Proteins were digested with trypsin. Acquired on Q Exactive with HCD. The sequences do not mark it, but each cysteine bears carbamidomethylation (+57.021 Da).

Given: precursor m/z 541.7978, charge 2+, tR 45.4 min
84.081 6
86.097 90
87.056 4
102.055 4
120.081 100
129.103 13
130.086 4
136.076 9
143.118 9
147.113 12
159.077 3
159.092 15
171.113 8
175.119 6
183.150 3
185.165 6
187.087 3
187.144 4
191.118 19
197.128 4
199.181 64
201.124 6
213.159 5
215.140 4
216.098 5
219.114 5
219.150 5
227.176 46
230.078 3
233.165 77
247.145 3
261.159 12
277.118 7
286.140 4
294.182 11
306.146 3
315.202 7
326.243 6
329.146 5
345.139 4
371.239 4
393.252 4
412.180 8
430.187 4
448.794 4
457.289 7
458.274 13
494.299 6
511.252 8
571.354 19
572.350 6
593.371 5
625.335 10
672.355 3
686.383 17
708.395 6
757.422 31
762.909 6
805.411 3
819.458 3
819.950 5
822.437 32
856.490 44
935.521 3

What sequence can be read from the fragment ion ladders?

Neutral mass 1081.581 Da (precursor m/z 541.7978, 2+).

Reading the y ions from the C-terminus, with water plus a proton (19.018) as the start:
y1 147.113: +128.095 = K
y2 294.182: +147.069 = F
y3 393.252: +99.070 = V
y4 494.299: +101.047 = T
y5 593.371: +99.072 = V
y6 708.395: +115.024 = D
y7 822.437: +114.042 = N
y8 935.521: +113.084 = L/I
Delta mass, final y ion to intact peptide (MH+): 147.07 = F

Matched to FINDVTVFK, 1081.581 Da calc. The ladders do not distinguish L from I.

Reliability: 0.99
Fragment matches:
m/z 84.08: immonium K-NH3
m/z 86.10: immonium L/I
m/z 87.06: immonium N
m/z 120.08: immonium F
m/z 129.10: y1-H2O
m/z 130.09: y1-NH3
m/z 147.11: y1
m/z 201.12: VT internal
m/z 219.15: VF-CO internal
m/z 230.08: ND internal
m/z 233.17: a2
m/z 247.15: VF internal
m/z 261.16: b2
m/z 294.18: y2
m/z 329.15: NDV internal
m/z 393.25: y3
m/z 494.30: y4
m/z 593.37: y5
m/z 708.40: y6
m/z 805.41: y7-NH3
m/z 822.44: y7
m/z 935.52: y8